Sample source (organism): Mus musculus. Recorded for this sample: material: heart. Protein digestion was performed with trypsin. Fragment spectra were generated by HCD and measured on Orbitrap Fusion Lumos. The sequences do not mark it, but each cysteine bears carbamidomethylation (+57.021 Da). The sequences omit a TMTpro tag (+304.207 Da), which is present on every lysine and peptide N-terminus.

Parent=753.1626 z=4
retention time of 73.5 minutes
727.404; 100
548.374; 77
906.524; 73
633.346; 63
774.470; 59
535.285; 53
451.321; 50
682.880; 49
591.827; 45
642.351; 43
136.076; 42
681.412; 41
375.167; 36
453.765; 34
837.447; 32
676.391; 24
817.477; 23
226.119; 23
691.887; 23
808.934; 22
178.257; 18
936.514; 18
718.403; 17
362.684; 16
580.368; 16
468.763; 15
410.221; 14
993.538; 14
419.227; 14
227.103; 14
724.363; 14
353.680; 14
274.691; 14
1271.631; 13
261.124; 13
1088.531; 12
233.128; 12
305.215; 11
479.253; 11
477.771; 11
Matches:
1. NLDAVHDITVAYPYNIPQTEK (confident, 99%)
Modified residues: only the fixed ones
Chemical formula: C124[13C]14H215N29[15N]4O41
Monoisotopic mass: 3008.6104 Da
Mass error: +3.6 ppm
Bond coverage: 13 of 20
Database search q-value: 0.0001
From protein: Lysocardiolipin acyltransferase 1 (Lclat1, Q3UN02)
Location: 212-232
Observed mass: 3008.621 Da
Peak annotations: b11^2 727.404; y5 906.524; b9-H2O^2 633.346; b7^2 535.285; y1 451.321; b10-H2O^2 682.880; b8^2 591.827; b9^2 642.351; immonium Y 136.076; y3 681.412; int(PYN) 375.167; y5^2 453.765; b5 817.477; int(PQ) 226.119; b10^2 691.887; b12^2 808.934; b4 718.403; y2 580.368; b6-H2O^2 468.763; int(YP) 261.124; int(YP-CO) 233.128; whole tag 305.215; b6^2 477.771
Likely also present: GM(+15.99)NTLVGYDLVPEPK, charge 3, m/z 753.09; its peaks: y2 548.374; b4 724.363; y4 774.470; b5 837.447; b6 936.514; b7 993.538; b9 1271.631